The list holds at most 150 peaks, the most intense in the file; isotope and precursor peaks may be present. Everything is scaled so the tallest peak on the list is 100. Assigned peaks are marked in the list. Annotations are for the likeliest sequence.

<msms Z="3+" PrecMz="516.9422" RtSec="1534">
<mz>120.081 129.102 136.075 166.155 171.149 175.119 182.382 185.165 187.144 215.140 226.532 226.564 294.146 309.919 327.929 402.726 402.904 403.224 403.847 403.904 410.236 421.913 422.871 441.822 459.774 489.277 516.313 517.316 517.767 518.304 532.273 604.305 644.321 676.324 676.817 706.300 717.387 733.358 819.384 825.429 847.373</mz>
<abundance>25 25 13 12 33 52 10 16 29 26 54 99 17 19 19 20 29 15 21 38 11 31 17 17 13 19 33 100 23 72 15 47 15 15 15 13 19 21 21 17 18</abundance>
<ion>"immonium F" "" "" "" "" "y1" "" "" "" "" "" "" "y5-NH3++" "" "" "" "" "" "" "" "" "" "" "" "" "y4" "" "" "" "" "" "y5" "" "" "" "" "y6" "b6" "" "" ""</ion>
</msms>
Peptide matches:
* GFRKEDVIDVNTR (0.90)
PTMs: none
Chemical formula: C66H109N21O22
Calculated monoisotopic mass: 1547.8056 Da
Precursor mass error: -0.5 ppm
Backbone bonds with an ion: 5 of 12
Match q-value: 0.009
Neutral mass: 1547.805 Da

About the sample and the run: The sample under study is from Fomitopsis pinicola. Proteins were subjected to digestion with trypsin. Run on Orbitrap Exploris 480.